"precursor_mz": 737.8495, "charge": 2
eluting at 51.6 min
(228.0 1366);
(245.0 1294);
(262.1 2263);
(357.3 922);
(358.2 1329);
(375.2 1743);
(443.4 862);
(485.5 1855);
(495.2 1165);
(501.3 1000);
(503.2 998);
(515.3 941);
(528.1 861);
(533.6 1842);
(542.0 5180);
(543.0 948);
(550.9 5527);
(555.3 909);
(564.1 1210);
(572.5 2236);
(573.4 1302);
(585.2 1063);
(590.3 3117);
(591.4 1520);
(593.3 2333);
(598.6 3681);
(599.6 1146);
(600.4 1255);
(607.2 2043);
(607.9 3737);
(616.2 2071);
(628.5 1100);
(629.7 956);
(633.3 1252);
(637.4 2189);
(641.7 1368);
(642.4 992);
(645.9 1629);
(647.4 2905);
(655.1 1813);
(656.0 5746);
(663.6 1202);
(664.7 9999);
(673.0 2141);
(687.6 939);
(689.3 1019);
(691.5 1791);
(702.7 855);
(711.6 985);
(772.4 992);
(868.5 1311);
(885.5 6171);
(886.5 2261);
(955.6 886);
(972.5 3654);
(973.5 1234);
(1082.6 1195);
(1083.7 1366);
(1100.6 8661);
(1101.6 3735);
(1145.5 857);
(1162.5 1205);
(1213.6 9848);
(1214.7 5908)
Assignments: 1213.6 = b11; 1100.6 = b10; 885.5 = b8; 1214.7 = b11 iso1; 550.9 = b10++; 1101.6 = b10 iso1; 972.5 = b9; 590.3 = y5; 262.1 = y2; 886.5 = b8 iso1; 375.2 = y3; 645.9 = y11++; 591.4 = y5 iso1; 358.2 = y3-NH3; 868.5 = b8-NH3; 973.5 = b9 iso1; 1162.5 = y10; 1082.6 = b10-H2O; 503.2 = y4; 1145.5 = y10-NH3
Peptide: IAQGTHNYSQLNE
ID confidence: firm
Molecular formula: C62H95N19O23
Error: -0.3 ppm
Share of listed intensity explained: 44%
Cleavages seen: 6 of 12
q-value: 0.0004
Species: Schizosaccharomyces pombe
Neutral mass: 1473.684 Da
Stretches of unproven order: I1-A2, G4-Y8, N12-E13

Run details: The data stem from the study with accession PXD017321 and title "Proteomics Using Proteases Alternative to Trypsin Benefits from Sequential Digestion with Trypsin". The specimen is from Schizosaccharomyces pombe OY26. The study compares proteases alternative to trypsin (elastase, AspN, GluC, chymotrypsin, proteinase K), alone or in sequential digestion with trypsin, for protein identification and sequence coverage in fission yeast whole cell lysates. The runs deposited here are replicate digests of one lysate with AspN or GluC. Conditions of this sample: strain: oy26; material: whole cell lysate; extract: in-gel digest with GluC. Digestion was done with Glu-C. Mass spectrometer LTQ Orbitrap Elite, fragmentation CID. Fragment m/z values are accurate only to about 0.5.